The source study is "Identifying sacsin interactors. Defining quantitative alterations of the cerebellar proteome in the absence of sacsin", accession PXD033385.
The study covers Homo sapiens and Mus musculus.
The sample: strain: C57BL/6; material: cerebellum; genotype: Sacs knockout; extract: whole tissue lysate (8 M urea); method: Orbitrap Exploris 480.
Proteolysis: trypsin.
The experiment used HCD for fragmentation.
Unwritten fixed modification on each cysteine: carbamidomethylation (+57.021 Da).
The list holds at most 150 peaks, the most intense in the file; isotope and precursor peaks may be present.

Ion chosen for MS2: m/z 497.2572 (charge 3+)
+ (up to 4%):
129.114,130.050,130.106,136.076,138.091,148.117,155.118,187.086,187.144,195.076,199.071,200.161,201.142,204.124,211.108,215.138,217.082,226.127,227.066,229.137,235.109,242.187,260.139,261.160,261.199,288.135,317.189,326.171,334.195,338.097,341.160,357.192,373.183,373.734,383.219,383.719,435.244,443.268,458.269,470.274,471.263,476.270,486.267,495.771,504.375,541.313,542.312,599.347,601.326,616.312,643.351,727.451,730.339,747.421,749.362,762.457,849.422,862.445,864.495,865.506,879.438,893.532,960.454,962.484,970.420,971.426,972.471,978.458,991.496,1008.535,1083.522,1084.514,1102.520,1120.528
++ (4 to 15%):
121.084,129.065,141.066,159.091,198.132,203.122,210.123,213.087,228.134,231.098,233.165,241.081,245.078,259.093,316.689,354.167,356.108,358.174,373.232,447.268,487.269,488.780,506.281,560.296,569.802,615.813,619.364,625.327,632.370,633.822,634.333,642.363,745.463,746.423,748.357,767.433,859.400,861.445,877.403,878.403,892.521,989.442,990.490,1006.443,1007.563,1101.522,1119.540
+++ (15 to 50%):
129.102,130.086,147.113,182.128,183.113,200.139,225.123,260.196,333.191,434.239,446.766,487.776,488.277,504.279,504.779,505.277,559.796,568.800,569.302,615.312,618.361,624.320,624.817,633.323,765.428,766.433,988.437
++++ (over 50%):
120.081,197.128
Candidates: {"(pyro)-ELEEDFIRSELK": "70%"}
Precursor neutral mass: 1488.750 Da
Ions assigned: 120.08 -> imm(F); 121.08 -> imm(F) 13C; 129.10 -> y1-H2O; 129.11 -> imm(R); 130.09 -> y1-NH3; 147.11 -> y1; 148.12 -> y1 13C; 197.13 -> a2; 198.13 -> a2 13C; 199.07 -> int. SE-H2O; 217.08 -> int. SE; 225.12 -> b2; 226.13 -> b2 13C; 227.07 -> int. ED-H2O; 231.10 -> int. EE-CO; 233.17 -> int. FI-CO; 241.08 -> int. EE-H2O; 242.19 -> y2-H2O; 245.08 -> int. ED; 259.09 -> int. EE; 260.20 -> y2; 261.16 -> int. FI; 261.20 -> y2 13C; 316.69 -> y5^2+; 317.19 -> y5^2+ 13C; 326.17 -> a3; 354.17 -> b3; 373.18 -> int. RSE; 373.23 -> y6^2+; 373.73 -> y6^2+ 13C; 446.77 -> y7^2+; 447.27 -> y7^2+ 13C; 476.27 -> y4; 486.27 -> int. IRSE; 504.28 -> y8^2+; 504.78 -> y8^2+ 13C; 559.80 -> y9-H2O^2+; 560.30 -> y9-H2O^2+ 13C; 568.80 -> y9^2+; 569.30 -> y9^2+ 13C; 569.80 -> y9^2+ 13C2; 624.32 -> y10-H2O^2+; 624.82 -> y10-H2O^2+ 13C; 632.37 -> y5; 633.32 -> y10^2+; 633.82 -> y10^2+ 13C; 727.45 -> y6-H2O; 745.46 -> y6; 892.52 -> y7; 1101.52 -> b9; 1102.52 -> b9 13C